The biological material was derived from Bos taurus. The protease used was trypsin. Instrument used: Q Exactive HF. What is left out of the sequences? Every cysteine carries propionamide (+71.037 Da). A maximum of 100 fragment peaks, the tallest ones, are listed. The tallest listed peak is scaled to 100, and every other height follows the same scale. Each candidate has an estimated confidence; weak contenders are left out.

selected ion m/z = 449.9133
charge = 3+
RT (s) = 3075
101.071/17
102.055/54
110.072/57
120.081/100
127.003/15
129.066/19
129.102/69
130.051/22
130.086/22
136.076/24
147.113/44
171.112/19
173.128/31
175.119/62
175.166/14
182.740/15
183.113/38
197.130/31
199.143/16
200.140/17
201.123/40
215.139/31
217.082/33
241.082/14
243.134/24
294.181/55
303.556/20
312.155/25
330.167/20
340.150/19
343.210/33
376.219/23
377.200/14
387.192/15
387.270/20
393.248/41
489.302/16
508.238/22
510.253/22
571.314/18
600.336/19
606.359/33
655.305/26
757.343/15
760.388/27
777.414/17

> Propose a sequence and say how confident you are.
ISELGAGNGGVVFK
How sure: near certain

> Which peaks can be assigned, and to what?
101.071 [int. GA-CO]; 102.055 [imm(E)]; 120.081 [imm(F)]; 129.066 [int. GA]; 129.102 [y1-H2O]; 130.086 [y1-NH3]; 147.113 [y1]; 171.112 [int. LG]; 173.128 [a2]; 183.113 [b2-H2O]; 197.130 [y3^2+]; 199.143 [int. VV]; 201.123 [b2]; 215.139 [int. EL-CO]; 217.082 [int. SE]; 243.134 [int. EL]; 294.181 [y2]; 312.155 [b3-H2O]; 330.167 [b3]; 376.219 [y3-NH3]; 393.248 [y3]; 571.314 [b6]; 606.359 [y6]; 760.388 [y8-NH3]; 777.414 [y8]

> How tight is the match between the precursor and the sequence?
m/z calculated: 449.9137. Resulting error: -1.0 ppm.

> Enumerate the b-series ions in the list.
b2, b3 and b6.

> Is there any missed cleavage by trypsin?
There are none.